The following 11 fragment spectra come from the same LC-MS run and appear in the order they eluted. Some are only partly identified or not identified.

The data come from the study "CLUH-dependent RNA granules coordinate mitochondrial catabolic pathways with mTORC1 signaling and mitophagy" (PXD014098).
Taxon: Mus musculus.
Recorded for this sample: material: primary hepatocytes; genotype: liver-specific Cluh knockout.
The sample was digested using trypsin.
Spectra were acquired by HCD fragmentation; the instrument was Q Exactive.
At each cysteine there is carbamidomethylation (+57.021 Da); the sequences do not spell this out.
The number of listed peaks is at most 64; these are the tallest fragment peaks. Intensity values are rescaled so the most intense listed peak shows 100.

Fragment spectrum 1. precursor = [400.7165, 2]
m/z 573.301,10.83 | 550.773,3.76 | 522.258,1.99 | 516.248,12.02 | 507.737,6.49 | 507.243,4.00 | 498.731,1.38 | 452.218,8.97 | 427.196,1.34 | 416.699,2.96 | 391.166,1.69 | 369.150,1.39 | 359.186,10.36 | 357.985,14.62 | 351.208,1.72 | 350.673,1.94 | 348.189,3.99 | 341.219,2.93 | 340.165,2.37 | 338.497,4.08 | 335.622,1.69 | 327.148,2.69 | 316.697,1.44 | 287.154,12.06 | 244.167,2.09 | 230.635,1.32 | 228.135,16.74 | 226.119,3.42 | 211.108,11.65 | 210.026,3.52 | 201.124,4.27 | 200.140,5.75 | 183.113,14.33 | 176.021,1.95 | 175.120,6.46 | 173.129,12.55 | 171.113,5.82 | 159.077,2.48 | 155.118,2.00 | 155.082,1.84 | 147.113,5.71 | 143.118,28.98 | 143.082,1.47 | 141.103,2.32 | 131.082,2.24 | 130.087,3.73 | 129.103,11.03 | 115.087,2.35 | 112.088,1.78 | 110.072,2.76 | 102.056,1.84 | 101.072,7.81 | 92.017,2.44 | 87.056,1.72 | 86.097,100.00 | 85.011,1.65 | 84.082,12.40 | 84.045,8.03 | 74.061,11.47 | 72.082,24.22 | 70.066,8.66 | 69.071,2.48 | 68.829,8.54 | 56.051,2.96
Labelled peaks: 70.066 -> immonium P | 84.045 -> immonium Q-17 | 84.082 -> immonium K-17 | 86.097 -> immonium L/I | 87.056 -> immonium N | 101.072 -> immonium Q | 129.103 -> y1-18 | 130.087 -> y1-17 | 147.113 -> y1 | 200.140 -> a2 | 211.108 -> b2-17 | 228.135 -> b2 | 287.154 -> y5^2 | 340.165 -> int NPQ | 348.189 -> y3 | 427.196 -> int PQNS | 573.301 -> y5
Proposed peptide: LNPQNSK (0.60)

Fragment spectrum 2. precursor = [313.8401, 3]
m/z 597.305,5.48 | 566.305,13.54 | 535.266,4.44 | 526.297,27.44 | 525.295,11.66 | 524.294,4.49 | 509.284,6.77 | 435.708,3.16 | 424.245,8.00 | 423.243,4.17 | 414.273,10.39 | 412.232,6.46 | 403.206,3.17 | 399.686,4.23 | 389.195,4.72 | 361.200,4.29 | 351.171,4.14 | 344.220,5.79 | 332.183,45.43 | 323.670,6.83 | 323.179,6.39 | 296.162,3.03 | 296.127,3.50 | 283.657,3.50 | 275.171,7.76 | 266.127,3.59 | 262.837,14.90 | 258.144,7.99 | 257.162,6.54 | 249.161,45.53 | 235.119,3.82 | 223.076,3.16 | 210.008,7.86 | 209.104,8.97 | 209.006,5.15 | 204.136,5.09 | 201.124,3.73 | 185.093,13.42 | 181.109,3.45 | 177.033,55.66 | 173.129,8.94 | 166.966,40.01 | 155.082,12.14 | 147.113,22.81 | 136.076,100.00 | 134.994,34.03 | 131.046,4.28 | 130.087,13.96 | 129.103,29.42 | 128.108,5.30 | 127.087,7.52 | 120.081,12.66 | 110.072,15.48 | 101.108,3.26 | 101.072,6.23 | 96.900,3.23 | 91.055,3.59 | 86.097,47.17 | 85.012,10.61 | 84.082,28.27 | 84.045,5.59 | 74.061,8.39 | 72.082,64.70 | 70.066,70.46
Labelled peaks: 70.066 -> immonium P | 74.061 -> y1^2 | 84.045 -> immonium Q-17 | 84.082 -> immonium K-17 | 86.097 -> immonium L/I | 101.072 -> immonium Q | 101.108 -> immonium K | 110.072 -> immonium H | 127.087 -> int PG-28 | 129.103 -> y1-18 | 130.087 -> y1-17 | 136.076 -> immonium Y | 147.113 -> y1 | 155.082 -> int PG | 235.119 -> int PH | 249.161 -> a2 | 257.162 -> y2-18 | 258.144 -> y2-17 | 266.127 -> int HQ | 275.171 -> y2 | 283.657 -> y5^2 | 323.670 -> y6-17^2 | 332.183 -> y6^2 | 389.195 -> int PGPH | 412.232 -> y3 | 509.284 -> y4 | 566.305 -> y5
Proposed peptide: YLPGPHQK (0.99)
Monoisotopic mass: 938.4974 Da
Mass error: +1.1 ppm
Share of listed intensity explained: 56%

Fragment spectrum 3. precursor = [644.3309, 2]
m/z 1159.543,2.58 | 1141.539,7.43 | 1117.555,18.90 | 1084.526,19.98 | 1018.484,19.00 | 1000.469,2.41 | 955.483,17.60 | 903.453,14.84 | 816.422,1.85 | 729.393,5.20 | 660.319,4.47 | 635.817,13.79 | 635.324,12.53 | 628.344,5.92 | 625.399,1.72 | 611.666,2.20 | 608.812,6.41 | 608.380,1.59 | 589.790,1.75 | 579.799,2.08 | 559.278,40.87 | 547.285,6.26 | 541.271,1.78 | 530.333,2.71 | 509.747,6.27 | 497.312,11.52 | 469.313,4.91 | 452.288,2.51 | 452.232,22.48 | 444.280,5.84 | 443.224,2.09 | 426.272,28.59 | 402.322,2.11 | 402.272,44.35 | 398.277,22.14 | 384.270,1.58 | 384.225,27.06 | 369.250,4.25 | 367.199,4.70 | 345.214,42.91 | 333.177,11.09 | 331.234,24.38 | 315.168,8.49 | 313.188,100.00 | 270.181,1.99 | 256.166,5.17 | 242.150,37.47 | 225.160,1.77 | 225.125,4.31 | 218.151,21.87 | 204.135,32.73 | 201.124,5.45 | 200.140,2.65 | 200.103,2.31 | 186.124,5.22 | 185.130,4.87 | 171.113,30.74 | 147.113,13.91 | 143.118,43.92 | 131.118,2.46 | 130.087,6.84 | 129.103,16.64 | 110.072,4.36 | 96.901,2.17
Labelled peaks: 129.103 -> y1-18 | 130.087 -> y1-17 | 143.118 -> a2 | 147.113 -> y1 | 171.113 -> b2 | 186.124 -> y2-18 | 204.135 -> y2 | 270.181 -> b3 | 315.168 -> y3-18 | 333.177 -> y3 | 367.199 -> b4-18 | 443.224 -> y8-18^2 | 452.232 -> y8^2 | 509.747 -> y9^2 | 541.271 -> y5-18 | 559.278 -> y5 | 608.812 -> y11^2 | 628.344 -> b6 | 635.324 -> precursor-18^2 | 635.817 -> precursor-17^2 | 660.319 -> y6 | 729.393 -> b7 | 816.422 -> y7 | 903.453 -> y8 | 955.483 -> b9 | 1000.469 -> y9-18 | 1018.484 -> y9 | 1084.526 -> b10 | 1117.555 -> y10 | 1141.539 -> b11
Proposed peptide: AVVDSRTPEEGK (0.99)
Monoisotopic mass: 1286.6466 Da
Mass error: +0.5 ppm
Share of listed intensity explained: 48%

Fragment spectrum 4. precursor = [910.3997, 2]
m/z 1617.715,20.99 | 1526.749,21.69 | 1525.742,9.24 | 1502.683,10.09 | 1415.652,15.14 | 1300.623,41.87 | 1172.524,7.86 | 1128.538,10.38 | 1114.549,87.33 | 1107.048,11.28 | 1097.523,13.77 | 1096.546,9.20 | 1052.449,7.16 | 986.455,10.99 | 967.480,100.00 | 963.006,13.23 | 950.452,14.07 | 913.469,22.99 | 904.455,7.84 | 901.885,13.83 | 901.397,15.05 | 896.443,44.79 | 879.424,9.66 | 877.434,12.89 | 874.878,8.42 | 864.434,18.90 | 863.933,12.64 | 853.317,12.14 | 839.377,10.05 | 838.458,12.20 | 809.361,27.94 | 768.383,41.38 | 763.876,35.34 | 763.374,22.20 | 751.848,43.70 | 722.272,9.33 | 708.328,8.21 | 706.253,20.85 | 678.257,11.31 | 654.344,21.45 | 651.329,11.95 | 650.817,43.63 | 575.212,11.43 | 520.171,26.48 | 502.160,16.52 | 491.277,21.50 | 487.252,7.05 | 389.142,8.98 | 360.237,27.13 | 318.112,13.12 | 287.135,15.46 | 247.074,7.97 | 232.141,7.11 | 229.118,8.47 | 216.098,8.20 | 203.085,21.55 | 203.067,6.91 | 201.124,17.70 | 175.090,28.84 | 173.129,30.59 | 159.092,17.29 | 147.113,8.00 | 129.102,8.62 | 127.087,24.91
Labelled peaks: 129.102 -> y1-18 | 147.113 -> y1 | 159.092 -> immonium W | 175.090 -> a2 | 203.067 -> int DS | 203.085 -> b2 | 247.074 -> int MD | 318.112 -> b3 | 360.237 -> y3 | 491.277 -> y4 | 502.160 -> b5-18 | 520.171 -> b5 | 650.817 -> y10^2 | 654.344 -> y5 | 678.257 -> a6 | 706.253 -> b6 | 708.328 -> y11^2 | 751.848 -> y12^2 | 768.383 -> y6 | 809.361 -> y13^2 | 853.317 -> b7 | 874.878 -> y14^2 | 879.424 -> y7-17 | 896.443 -> y7 | 901.397 -> precursor-18^2 | 901.885 -> precursor-17^2 | 950.452 -> y8-17 | 967.480 -> y8 | 1097.523 -> y9-17 | 1114.549 -> y9 | 1300.623 -> y10 | 1415.652 -> y11 | 1502.683 -> y12 | 1617.715 -> y13
Proposed peptide: AMDSDWFAQNYMGRK (0.99)
Monoisotopic mass: 1818.7818 Da
Mass error: +1.7 ppm
Share of listed intensity explained: 67%

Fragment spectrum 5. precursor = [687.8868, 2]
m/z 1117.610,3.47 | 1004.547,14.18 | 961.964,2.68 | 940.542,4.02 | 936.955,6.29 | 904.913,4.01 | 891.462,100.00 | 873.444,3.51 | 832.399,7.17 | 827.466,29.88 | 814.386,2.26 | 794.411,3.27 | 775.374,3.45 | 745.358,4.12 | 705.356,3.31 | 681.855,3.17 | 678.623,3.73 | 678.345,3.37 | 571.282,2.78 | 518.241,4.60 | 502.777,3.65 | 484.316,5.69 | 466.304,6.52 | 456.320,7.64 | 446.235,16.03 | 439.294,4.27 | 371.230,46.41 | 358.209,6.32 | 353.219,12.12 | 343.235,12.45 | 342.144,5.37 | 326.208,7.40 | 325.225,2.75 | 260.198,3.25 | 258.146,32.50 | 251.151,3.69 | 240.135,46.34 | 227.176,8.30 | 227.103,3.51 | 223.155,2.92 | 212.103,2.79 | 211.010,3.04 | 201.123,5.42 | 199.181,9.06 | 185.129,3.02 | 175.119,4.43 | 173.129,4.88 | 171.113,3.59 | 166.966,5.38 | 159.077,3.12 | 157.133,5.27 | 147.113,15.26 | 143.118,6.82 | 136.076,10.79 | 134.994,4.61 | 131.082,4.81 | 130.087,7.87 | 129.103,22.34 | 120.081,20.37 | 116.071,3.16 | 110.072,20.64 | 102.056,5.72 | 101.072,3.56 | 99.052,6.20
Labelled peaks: 129.103 -> y1-18 | 130.087 -> y1-17 | 147.113 -> y1 | 173.129 -> int SI-28 | 199.181 -> int IL-28 | 201.123 -> int SI | 212.103 -> int PN | 227.176 -> int IL | 240.135 -> b3-18 | 258.146 -> b3 | 260.198 -> y2 | 343.235 -> a4 | 353.219 -> b4-18 | 371.230 -> b4 | 446.235 -> y8^2 | 456.320 -> a5 | 466.304 -> b5-18 | 484.316 -> b5 | 502.777 -> y9^2 | 794.411 -> y7 | 827.466 -> y8-64 | 891.462 -> y8 | 1004.547 -> y9
Proposed peptide: GSILIPNM(ox)SSVLK (0.99)
Monoisotopic mass: 1373.7588 Da
Mass error: +0.2 ppm
Share of listed intensity explained: 66%

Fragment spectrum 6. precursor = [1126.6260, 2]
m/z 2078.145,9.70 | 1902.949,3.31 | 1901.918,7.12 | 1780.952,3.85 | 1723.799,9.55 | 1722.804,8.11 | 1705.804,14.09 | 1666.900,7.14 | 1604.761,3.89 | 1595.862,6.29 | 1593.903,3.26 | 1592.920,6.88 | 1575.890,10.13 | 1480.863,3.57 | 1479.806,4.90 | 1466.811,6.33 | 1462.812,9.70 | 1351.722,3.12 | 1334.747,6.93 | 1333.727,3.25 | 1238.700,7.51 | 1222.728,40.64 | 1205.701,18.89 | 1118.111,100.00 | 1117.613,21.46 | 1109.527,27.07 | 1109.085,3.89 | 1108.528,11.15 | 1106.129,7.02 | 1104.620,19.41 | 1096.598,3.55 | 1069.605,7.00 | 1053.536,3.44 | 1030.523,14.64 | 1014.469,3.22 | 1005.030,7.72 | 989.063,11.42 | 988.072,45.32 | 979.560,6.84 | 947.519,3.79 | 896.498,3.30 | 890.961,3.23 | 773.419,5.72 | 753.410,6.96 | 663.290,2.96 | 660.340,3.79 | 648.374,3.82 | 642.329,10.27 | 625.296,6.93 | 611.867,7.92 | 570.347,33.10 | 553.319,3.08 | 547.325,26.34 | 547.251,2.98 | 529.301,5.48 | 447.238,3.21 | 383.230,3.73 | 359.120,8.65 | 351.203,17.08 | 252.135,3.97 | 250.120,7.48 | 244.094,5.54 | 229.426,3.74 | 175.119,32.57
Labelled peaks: 175.119 -> y1 | 250.120 -> a2 | 383.230 -> int PATI | 547.251 -> b5 | 553.319 -> y5-17 | 570.347 -> y5 | 611.867 -> y11^2 | 642.329 -> b6-18 | 660.340 -> b6 | 773.419 -> b7 | 896.498 -> y8-17 | 979.560 -> y18-17^2 | 988.072 -> y18^2 | 1030.523 -> b9 | 1069.605 -> y19^2 | 1117.613 -> precursor-18^2 | 1118.111 -> precursor-17^2 | 1205.701 -> y11-17 | 1222.728 -> y11 | 1334.747 -> y12-17 | 1462.812 -> y13-17 | 1575.890 -> y14-17 | 1592.920 -> y14 | 2078.145 -> b19
Proposed peptide: NYPATIIQEPLVLTEPARAR (0.90)
Monoisotopic mass: 2251.2325 Da
Mass error: +2.2 ppm
Share of listed intensity explained: 58%

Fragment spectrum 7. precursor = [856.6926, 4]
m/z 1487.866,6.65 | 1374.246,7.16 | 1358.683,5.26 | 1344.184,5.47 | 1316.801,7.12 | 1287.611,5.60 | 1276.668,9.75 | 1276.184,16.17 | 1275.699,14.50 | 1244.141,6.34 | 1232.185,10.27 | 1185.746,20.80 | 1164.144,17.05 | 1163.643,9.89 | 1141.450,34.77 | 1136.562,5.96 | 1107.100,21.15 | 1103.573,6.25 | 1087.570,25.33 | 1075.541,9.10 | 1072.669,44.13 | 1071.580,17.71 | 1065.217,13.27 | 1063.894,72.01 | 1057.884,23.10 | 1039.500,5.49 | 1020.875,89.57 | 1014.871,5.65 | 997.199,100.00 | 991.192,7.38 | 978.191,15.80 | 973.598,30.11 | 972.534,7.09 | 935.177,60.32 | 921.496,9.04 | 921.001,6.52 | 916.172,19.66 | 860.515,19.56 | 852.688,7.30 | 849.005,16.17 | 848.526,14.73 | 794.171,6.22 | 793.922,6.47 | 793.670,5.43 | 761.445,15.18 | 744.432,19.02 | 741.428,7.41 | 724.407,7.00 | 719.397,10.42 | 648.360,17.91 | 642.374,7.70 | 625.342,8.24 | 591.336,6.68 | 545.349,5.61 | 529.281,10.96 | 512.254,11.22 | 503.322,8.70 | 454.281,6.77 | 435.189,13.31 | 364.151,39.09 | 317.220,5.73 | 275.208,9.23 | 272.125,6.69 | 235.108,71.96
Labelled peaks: 235.108 -> b2 | 272.125 -> int AEA | 275.208 -> y2 | 364.151 -> b3 | 435.189 -> b4 | 503.322 -> y4 | 719.397 -> y6 | 916.172 -> y24^3 | 921.001 -> y15^2 | 921.496 -> y15^2+i | 935.177 -> y25^3 | 978.191 -> y26^3 | 997.199 -> y27^3 | 1020.875 -> y28^3 | 1063.894 -> y29^3 | 1071.580 -> y18^2 | 1087.570 -> y30^3 | 1107.100 -> y19^2 | 1163.643 -> y20^2 | 1164.144 -> y20^2+i | 1232.185 -> y21^2 | 1275.699 -> y22^2 | 1344.184 -> b25-18^2
Proposed peptide: YAEAGEGPVSHLATTVLQRYDVSFITDEVKK (0.99)
Monoisotopic mass: 3422.7358 Da
Mass error: +1.6 ppm
Share of listed intensity explained: 58%
Apparently also in the isolation window: LLGNMIVIVLGHHLGK (2+, m/z 857.51): 317.220 -> y3 | 454.281 -> y4 | 529.281 -> b5 | 591.336 -> y5 | 648.360 -> y6 | 761.445 -> y7 | 860.515 -> y8 | 973.598 -> y9 | 1072.669 -> y10 | 1185.746 -> y11 | 1316.801 -> y12 | 1487.866 -> y14

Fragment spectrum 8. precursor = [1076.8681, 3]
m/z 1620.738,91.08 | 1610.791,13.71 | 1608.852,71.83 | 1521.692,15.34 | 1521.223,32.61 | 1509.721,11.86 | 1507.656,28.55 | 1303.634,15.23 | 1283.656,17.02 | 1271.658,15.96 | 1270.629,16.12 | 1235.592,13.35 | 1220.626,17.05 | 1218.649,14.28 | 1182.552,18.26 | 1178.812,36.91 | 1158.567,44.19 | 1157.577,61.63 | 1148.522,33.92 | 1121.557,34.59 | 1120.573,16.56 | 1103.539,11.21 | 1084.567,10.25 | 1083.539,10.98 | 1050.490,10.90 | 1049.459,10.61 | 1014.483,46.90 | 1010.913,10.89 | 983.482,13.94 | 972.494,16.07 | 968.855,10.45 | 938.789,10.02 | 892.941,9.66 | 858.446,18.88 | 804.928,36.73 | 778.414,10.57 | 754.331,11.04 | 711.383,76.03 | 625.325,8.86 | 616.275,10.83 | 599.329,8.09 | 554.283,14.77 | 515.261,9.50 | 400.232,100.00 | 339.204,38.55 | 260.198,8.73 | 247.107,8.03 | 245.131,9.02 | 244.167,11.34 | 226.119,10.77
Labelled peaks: 226.119 -> int PQ | 245.131 -> int FP | 339.204 -> int LPQ | 400.232 -> y3 | 515.261 -> y4 | 616.275 -> b10-18^2 | 711.383 -> y6 | 754.331 -> b12^2 | 804.928 -> y14^2 | 858.446 -> y7 | 972.494 -> y8 | 1049.459 -> b8 | 1148.522 -> b9 | 1157.577 -> y10 | 1507.656 -> b12 | 1608.852 -> y14 | 1620.738 -> b13
Proposed peptide: ANYRMYSYVTEELPQLINANFPVDPQR (0.90)
Monoisotopic mass: 3227.5710 Da
Mass error: +3.6 ppm
Share of listed intensity explained: 54%

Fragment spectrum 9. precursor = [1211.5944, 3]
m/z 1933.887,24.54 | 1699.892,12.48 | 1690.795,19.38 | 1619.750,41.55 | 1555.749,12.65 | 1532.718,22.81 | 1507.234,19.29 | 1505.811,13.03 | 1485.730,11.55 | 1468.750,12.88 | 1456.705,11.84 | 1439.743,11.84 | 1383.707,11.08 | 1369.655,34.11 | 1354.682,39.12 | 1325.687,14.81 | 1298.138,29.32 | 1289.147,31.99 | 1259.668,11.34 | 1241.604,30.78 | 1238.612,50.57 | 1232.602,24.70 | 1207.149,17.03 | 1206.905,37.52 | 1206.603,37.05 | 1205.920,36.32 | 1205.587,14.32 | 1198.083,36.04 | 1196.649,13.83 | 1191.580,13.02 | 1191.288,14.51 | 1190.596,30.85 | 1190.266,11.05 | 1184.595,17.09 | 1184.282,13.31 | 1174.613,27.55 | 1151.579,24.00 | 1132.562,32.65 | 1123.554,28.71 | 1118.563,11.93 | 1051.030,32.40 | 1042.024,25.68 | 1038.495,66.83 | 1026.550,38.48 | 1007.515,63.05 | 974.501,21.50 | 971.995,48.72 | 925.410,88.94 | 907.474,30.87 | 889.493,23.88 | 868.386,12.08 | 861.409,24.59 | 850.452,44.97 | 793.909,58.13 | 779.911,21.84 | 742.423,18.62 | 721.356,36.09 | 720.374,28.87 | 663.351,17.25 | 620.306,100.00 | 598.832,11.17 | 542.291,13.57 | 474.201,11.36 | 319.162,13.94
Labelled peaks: 319.162 -> y3 | 474.201 -> int PGFGD | 542.291 -> b11^2 | 598.832 -> b12^2 | 620.306 -> y6 | 663.351 -> b13^2 | 720.374 -> b14^2 | 721.356 -> y7 | 742.423 -> b8 | 793.909 -> b15^2 | 850.452 -> b16^2 | 861.409 -> y9-64 | 868.386 -> y8 | 889.493 -> b9 | 907.474 -> b17^2 | 925.410 -> y9 | 971.995 -> b18^2 | 974.501 -> y10-64 | 1007.515 -> b19^2 | 1026.550 -> b10 | 1038.495 -> y10 | 1042.024 -> b20-18^2 | 1051.030 -> b20^2 | 1123.554 -> b21-18^2 | 1132.562 -> b21^2 | 1151.579 -> y11 | 1174.613 -> y12-64 | 1190.266 -> precursor-64^3 | 1190.596 -> precursor-64^3+i | 1196.649 -> b12 | 1198.083 -> b22^2 | 1205.587 -> precursor-18^3 | 1205.920 -> precursor-17^3 | 1232.602 -> b23-18^2 | 1238.612 -> y12 | 1241.604 -> b23^2 | 1298.138 -> b24^2 | 1354.682 -> b25^2 | 1369.655 -> y13 | 1439.743 -> b14 | 1456.705 -> b27^2 | 1507.234 -> b28^2 | 1532.718 -> y14 | 1555.749 -> b29^2 | 1619.750 -> y15 | 1690.795 -> y16 | 1699.892 -> b16 | 1933.887 -> y18
Proposed peptide: ISATGRGVFHGIENFINEASYMSILGM(ox)TPGFGDK (0.99)
Monoisotopic mass: 3631.7439 Da
Mass error: +4.8 ppm
Share of listed intensity explained: 84%

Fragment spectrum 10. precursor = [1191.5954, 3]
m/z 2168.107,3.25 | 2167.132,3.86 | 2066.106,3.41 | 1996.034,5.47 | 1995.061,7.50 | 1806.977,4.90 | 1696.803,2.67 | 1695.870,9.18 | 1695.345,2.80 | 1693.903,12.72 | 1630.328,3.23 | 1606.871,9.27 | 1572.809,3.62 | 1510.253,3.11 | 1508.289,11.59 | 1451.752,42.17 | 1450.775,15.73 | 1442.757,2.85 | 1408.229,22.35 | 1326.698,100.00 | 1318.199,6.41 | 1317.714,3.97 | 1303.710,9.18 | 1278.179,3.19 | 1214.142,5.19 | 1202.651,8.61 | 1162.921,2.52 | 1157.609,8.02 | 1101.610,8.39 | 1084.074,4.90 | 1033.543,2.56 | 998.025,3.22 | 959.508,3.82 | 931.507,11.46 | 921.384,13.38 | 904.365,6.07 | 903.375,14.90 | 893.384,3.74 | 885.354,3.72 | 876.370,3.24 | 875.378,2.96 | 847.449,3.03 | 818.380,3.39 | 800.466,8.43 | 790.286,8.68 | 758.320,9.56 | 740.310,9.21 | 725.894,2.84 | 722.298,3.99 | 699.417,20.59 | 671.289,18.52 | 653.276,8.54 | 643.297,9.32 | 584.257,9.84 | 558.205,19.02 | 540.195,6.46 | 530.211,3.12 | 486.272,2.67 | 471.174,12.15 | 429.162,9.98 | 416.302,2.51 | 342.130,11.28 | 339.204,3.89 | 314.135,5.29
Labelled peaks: 314.135 -> b3 | 339.204 -> int PQL | 342.130 -> int PED | 416.302 -> y3 | 429.162 -> b4 | 471.174 -> int PEDE | 486.272 -> int PQLF | 530.211 -> a5 | 540.195 -> b5-18 | 558.205 -> b5 | 584.257 -> int PEDEL | 643.297 -> a6 | 653.276 -> b6-18 | 671.289 -> b6 | 699.417 -> y6 | 725.894 -> y13^2 | 740.310 -> b7-18 | 758.320 -> b7 | 800.466 -> y7 | 847.449 -> y16^2 | 903.375 -> b8-18 | 921.384 -> b8 | 931.507 -> y8 | 998.025 -> y19^2 | 1033.543 -> y20^2 | 1084.074 -> y21^2 | 1101.610 -> y10 | 1157.609 -> y22^2 | 1202.651 -> y11 | 1214.142 -> y23^2 | 1278.179 -> y24^2 | 1303.710 -> y12 | 1317.714 -> y25-18^2 | 1318.199 -> y25-17^2 | 1326.698 -> y25^2 | 1408.229 -> y26^2 | 1442.757 -> y27-18^2 | 1450.775 -> y13 | 1451.752 -> y27^2 | 1508.289 -> y28^2 | 1572.809 -> y29^2 | 1606.871 -> y15 | 1630.328 -> y30^2 | 1693.903 -> y16 | 1806.977 -> y17 | 1995.061 -> y19 | 2066.106 -> y20 | 2167.132 -> y21
Proposed peptide: SPEDELSYPQLFTAGMLSGVFTTGIMTPGERIK (0.99)
Monoisotopic mass: 3571.7579 Da
Mass error: +1.8 ppm
Share of listed intensity explained: 88%

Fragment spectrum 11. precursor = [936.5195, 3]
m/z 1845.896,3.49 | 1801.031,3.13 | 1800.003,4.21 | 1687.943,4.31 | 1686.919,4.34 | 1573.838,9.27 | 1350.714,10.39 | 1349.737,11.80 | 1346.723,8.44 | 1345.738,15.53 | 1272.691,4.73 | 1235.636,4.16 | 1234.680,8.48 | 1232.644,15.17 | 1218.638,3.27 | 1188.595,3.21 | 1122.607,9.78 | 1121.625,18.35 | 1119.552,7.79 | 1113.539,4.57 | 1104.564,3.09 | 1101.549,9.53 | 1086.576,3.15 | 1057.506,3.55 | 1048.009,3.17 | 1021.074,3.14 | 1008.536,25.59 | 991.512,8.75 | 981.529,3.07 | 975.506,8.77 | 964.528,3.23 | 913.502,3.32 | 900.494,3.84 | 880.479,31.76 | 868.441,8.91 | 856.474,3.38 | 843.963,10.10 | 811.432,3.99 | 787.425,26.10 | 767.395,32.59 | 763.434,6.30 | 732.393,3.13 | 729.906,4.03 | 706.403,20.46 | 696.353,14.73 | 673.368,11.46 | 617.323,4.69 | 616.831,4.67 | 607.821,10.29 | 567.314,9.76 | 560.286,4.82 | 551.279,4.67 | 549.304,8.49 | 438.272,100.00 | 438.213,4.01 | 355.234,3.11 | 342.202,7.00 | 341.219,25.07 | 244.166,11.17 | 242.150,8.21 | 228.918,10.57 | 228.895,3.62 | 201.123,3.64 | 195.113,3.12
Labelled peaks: 195.113 -> int PP | 201.123 -> int SL | 242.150 -> int LQ | 244.166 -> y2 | 341.219 -> y3 | 342.202 -> int LLD | 355.234 -> int LLQ | 438.272 -> y4 | 549.304 -> y5-18 | 551.279 -> b11-18^2 | 560.286 -> b11^2 | 567.314 -> y5 | 607.821 -> b12-18^2 | 616.831 -> b12^2 | 673.368 -> b13^2 | 696.353 -> y6 | 706.403 -> b6 | 729.906 -> b14^2 | 763.434 -> b7 | 767.395 -> y7 | 787.425 -> b15^2 | 843.963 -> b16^2 | 880.479 -> y8 | 900.494 -> b17^2 | 964.528 -> b18^2 | 975.506 -> b9 | 991.512 -> y9-17 | 1008.536 -> y9 | 1021.074 -> b19^2 | 1101.549 -> b11-18 | 1119.552 -> b11 | 1121.625 -> y10 | 1232.644 -> b12 | 1345.738 -> b13 | 1349.737 -> y12 | 1573.838 -> b15 | 1686.919 -> b16 | 1800.003 -> b17
Proposed peptide: AAFRFLGPDGSLLLDLLQLAEEPPPK (0.99)
Monoisotopic mass: 2806.5269 Da
Mass error: +3.5 ppm
Share of listed intensity explained: 80%